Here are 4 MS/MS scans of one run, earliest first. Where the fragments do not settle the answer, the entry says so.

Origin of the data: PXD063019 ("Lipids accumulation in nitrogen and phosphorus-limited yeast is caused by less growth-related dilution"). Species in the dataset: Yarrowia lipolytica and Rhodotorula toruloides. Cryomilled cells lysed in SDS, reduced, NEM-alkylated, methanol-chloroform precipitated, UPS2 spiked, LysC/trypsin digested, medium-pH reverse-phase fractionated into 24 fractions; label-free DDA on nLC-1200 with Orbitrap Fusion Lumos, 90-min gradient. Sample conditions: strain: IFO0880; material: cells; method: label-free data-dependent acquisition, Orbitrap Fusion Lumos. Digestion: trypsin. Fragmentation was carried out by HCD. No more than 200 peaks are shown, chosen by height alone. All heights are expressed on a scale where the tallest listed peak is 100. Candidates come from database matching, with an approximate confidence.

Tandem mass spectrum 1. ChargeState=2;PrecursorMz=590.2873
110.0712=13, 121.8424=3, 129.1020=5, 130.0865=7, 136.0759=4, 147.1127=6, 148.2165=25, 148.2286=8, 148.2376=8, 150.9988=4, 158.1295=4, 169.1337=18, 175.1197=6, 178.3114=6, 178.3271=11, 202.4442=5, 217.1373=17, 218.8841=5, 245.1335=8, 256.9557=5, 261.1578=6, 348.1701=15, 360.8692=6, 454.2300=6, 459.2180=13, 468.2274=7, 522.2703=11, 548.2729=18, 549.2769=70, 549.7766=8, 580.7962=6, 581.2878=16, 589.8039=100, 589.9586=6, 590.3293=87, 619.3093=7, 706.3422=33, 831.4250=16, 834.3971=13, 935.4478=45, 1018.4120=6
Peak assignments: 175.1197 = y1, 619.3093 = y5, 706.3422 = y6, 834.3971 = y7, 935.4478 = y8, 468.2274 = y8++, 245.1335 = b2, 459.2180 = y8-H2O++, 217.1373 = a2, 581.2878 = precursor-H2O++
ID: LMTQSVESER (fairly high)
Formula: C47H82N14O19S

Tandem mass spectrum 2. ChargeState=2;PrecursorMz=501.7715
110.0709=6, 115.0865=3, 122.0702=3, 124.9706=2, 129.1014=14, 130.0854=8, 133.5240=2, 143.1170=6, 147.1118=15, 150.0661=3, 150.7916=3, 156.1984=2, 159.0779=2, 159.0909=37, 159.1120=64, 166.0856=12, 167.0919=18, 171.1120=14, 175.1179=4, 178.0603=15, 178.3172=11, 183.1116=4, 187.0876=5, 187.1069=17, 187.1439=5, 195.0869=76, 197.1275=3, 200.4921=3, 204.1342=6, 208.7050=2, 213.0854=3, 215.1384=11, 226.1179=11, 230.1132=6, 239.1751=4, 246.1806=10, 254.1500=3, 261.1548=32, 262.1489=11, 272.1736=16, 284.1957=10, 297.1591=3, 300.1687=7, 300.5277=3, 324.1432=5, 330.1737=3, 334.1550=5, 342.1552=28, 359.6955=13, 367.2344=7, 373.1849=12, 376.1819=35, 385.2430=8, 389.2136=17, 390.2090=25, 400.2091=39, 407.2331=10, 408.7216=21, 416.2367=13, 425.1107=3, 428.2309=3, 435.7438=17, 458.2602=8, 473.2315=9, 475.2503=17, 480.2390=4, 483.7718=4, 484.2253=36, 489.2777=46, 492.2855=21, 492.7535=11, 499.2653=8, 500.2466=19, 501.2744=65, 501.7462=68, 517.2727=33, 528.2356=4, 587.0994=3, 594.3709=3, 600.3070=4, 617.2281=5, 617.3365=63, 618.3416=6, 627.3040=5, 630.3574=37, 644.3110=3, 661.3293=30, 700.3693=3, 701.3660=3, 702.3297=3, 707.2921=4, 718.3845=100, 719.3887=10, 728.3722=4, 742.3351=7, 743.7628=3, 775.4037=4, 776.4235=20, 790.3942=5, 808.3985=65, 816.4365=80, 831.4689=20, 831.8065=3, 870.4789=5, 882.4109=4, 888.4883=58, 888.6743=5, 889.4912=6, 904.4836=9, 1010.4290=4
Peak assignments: 147.1118 = y1, 261.1548 = y2, 389.2136 = y4, 517.2727 = y5, 630.3574 = y6, 816.4365 = y7, 408.7216 = y7++, 458.2602 = y8++, 187.1069 = b2, 373.1849 = b3, 129.1014 = y1-H2O, 130.0854 = y1-NH3, 400.2091 = y7-NH3++, 159.1120 = a2, 428.2309 = WIQ internal, 159.0909 = immonium W
ID: SVWIQGANK (fairly high)
Formula: C45H71N13O13

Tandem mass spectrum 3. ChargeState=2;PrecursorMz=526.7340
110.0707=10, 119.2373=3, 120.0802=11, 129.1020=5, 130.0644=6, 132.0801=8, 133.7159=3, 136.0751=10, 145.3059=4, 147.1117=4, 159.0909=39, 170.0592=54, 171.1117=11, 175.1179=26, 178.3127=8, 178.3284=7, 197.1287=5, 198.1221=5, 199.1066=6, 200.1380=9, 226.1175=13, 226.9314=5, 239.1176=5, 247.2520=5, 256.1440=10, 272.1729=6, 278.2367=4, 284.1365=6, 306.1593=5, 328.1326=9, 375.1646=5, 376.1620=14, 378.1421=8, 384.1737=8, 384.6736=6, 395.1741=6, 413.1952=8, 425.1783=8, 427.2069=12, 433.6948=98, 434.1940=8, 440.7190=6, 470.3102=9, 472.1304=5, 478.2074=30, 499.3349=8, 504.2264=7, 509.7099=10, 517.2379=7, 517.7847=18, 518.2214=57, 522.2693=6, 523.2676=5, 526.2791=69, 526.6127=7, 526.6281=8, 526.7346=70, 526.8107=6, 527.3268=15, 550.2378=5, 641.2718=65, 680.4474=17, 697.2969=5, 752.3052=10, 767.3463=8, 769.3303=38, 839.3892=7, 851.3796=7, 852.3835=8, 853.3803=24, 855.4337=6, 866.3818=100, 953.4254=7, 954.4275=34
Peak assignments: 175.1179 = y1, 478.2074 = y4, 641.2718 = y5, 769.3303 = y6, 866.3818 = y7, 433.6948 = y7++, 284.1365 = b2, 752.3052 = y6-NH3, 376.1620 = y6-H2O++, 425.1783 = y7-NH3++, 395.1741 = b3-NH3, 256.1440 = a2, 518.2214 = precursor-NH3++, 526.7346 = precursor++, 198.1221 = PQ-CO internal, 226.1175 = PQ internal, 136.0751 = immonium Y, 159.0909 = immonium W, 434.1940 = y7++ iso1
ID: WPQYGMDR (fairly high)
Formula: C47H65N13O13S

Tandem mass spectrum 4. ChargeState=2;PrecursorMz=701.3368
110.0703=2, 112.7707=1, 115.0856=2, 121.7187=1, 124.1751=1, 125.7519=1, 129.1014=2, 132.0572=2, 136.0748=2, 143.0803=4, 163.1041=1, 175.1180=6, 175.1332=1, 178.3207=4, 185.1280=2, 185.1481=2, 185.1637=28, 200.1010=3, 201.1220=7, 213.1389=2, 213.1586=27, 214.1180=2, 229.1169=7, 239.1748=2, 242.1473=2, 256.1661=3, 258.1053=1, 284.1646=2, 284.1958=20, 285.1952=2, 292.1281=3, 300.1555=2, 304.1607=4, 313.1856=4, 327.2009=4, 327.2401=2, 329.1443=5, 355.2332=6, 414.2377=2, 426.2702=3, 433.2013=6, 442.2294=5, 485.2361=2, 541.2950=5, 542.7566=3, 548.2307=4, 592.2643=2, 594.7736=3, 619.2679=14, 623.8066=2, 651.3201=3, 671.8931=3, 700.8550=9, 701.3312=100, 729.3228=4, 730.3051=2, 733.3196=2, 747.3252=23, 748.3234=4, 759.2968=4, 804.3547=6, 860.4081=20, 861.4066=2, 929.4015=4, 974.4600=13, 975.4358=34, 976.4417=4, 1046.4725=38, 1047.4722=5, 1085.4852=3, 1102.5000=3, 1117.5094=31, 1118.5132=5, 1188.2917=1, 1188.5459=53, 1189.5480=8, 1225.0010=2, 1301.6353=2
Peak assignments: none made
ID: no reliable match
Part of the spectrum fits: VLAAADIQADEER, 2+, precursor 700.85. Ions: 175.1180 = y1, 213.1586 = b2, 284.1958 = b3, 304.1607 = y2, 355.2332 = b4, 426.2702 = b5, 433.2013 = y3, 541.2950 = b6, 548.2307 = y4, 619.2679 = y5, 747.3252 = y6, 860.4081 = y7, 975.4358 = y8, 1046.4725 = y9, 1117.5094 = y10, 1188.5459 = y11, 1301.6353 = y12